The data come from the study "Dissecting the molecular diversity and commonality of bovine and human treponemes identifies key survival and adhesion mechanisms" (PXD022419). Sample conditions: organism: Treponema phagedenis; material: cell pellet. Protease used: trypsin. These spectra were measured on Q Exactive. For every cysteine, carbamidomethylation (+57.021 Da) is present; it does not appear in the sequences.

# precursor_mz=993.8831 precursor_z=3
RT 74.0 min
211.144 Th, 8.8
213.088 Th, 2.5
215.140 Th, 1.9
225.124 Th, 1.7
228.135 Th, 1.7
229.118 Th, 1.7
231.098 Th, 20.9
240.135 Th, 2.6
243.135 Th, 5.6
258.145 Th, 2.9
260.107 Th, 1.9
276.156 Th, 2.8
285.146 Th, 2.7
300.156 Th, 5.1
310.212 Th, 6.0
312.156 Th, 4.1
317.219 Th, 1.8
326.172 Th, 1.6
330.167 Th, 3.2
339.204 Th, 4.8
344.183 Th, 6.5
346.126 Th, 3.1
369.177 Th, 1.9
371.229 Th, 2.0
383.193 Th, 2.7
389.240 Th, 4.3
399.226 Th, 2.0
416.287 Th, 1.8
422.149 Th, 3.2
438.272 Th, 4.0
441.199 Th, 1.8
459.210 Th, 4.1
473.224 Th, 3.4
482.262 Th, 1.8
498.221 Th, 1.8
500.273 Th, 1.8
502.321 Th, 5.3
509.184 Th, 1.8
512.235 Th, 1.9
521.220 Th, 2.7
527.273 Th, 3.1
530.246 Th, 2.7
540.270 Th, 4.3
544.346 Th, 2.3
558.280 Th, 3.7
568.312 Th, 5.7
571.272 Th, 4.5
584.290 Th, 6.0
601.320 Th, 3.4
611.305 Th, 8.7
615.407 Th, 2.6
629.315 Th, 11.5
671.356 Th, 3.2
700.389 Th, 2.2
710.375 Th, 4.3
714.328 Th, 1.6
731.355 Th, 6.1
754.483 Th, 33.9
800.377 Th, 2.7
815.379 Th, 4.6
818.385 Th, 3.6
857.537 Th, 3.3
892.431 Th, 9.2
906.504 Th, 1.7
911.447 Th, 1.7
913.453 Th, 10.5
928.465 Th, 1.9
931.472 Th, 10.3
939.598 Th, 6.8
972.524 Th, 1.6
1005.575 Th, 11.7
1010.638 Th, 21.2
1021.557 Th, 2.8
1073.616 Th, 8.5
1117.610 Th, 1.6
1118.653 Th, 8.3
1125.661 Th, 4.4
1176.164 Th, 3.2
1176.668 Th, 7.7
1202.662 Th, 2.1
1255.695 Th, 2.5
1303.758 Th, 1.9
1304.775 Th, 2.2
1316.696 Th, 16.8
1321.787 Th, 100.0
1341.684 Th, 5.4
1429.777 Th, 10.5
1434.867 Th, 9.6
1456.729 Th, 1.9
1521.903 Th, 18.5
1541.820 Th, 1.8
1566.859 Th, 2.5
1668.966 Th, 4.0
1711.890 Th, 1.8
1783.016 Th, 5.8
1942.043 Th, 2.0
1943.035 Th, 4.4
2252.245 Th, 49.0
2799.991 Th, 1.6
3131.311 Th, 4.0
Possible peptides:
  TELEGVVPIVCNFSLPVDAGKPIQVLGK - 99%
Mods: only the fixed ones
Formula: C135H223N33O40S
Explained intensity: 67%
Protein match: Tetratricopeptide repeat protein (TPHV1_10338, A0A0B7GUN1)
Protein positions: 317-344
Observed mass: 2978.627 Da
Stretches of unproven order: T1-E2, P8-I9, P16-V17, G20-K21, P22-I23, L26-K28
Fragment assignments: {"internal PI": 211.14, "b2-H2O+": 213.09, "internal EL-CO": 215.14, "internal EL-H2O": 225.12, "internal QV": 228.14, "b2+": 231.10, "internal EL": 243.14, "internal VC": 260.11, "internal LEG": 300.16, "internal VPI": 310.21, "internal PVD": 312.16, "y3+": 317.22, "b3-H2O+": 326.17, "internal PIQ": 339.20, "b3+": 344.18, "internal PVDA": 383.19, "internal LEGV": 399.23, "y4+": 416.29, "internal CNF": 422.15, "internal PIQV": 438.27, "b4+": 473.22, "internal CNFS": 509.18, "b5-H2O+": 512.24, "internal VCNF": 521.22, "b5+": 530.25, "y5+": 544.35, "internal PVDAGK": 568.31, "internal PIVCN": 584.29, "a6+": 601.32, "b6-H2O+": 611.31, "b6+": 629.32, "b7-H2O+": 710.38, "internal PIVCNF": 731.36, "y7+": 754.48, "y9+": 939.60, "y10+": 1010.64, "y19++": 1021.56, "y11+": 1125.66, "y22++": 1176.16, "y22++ isotope": 1176.67, "y13+": 1321.79, "y14+": 1434.87, "y15+": 1521.90, "y16+": 1668.97, "y17+": 1783.02, "y18+": 1943.04, "y21+": 2252.25}